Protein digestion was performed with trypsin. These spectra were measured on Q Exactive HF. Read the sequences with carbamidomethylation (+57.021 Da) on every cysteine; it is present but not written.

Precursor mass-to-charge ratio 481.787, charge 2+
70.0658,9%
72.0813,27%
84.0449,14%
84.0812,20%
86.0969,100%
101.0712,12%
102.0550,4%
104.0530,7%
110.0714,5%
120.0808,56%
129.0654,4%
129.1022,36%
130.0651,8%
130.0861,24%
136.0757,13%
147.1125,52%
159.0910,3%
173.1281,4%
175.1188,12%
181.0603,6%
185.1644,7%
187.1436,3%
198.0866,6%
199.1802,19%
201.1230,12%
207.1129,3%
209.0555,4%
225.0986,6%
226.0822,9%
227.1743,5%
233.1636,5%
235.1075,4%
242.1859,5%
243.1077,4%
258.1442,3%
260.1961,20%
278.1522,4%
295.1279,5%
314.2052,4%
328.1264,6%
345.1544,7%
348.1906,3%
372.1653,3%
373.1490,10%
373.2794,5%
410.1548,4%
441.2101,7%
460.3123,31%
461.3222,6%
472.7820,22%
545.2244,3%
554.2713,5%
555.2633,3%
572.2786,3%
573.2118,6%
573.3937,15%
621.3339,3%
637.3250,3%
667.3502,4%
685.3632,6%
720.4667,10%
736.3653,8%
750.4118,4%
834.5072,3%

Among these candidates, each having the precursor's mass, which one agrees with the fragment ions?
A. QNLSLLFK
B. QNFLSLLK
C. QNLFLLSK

QNFLSLLK, choice B.

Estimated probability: 0.99
Peak assignments: 84.0449 = immonium Q-NH3, 84.0812 = immonium K-NH3, 86.0969 = immonium L/I, 101.0712 = a1, 120.0808 = immonium F, 129.1022 = y1-H2O, 130.0861 = y1-NH3, 147.1125 = y1, 173.1281 = internal LS-CO, 199.1802 = internal LL-CO, 201.1230 = internal LS, 225.0986 = b2-H2O, 226.0822 = b2-NH3, 227.1743 = internal LL, 242.1859 = y2-H2O, 243.1077 = b2, 260.1961 = y2, 314.2052 = internal LSL, 348.1906 = internal FLS, 372.1653 = b3-H2O, 373.1490 = b3-NH3, 373.2794 = y3, 460.3123 = y4, 472.7820 = parent-H2O++, 572.2786 = b5-H2O, 573.3937 = y5, 685.3632 = b6-H2O, 720.4667 = y6, 834.5072 = y7